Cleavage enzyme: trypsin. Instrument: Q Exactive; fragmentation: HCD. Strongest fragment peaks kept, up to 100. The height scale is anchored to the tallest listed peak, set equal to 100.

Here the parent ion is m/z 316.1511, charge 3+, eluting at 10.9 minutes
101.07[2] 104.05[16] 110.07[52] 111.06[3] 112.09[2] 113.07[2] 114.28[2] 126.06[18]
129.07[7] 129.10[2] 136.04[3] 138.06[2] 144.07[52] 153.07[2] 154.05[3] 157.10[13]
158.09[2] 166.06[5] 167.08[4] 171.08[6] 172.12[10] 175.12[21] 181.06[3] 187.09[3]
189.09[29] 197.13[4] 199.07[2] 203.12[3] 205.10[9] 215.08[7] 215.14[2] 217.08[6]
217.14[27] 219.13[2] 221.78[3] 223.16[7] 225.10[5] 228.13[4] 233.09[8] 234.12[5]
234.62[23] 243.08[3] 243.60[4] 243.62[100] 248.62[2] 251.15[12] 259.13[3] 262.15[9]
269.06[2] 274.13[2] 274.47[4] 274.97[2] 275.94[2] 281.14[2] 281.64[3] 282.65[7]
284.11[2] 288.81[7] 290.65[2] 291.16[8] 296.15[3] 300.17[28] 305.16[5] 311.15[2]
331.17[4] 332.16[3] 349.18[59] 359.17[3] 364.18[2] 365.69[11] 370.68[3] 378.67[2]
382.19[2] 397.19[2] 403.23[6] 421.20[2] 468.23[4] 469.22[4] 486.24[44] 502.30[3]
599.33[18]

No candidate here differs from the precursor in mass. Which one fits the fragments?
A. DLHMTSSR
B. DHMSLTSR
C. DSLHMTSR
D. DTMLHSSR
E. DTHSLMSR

Option D.

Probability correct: 99%
Fragment ions: 104.05: Imm-M, 110.07: Imm-H, 112.09: Imm-R-17, 158.09: y1-17, 175.12: y1, 189.09: a2, 199.07: b2-18, 205.10: int TM-28, 215.08: int TM-18, 217.08: b2, 223.16: int LH-28, 225.10: int HS, 233.09: int TM, 234.62: y4-18^2, 243.62: y4^2, 251.15: int LH, 262.15: y2, 291.16: y5-18^2, 300.17: y5^2, 331.17: y3-18, 332.16: y3-17, 349.18: y3, 365.69: y6^2, 382.19: int MLH, 468.23: y4-18, 469.22: y4-17, 486.24: y4, 599.33: y5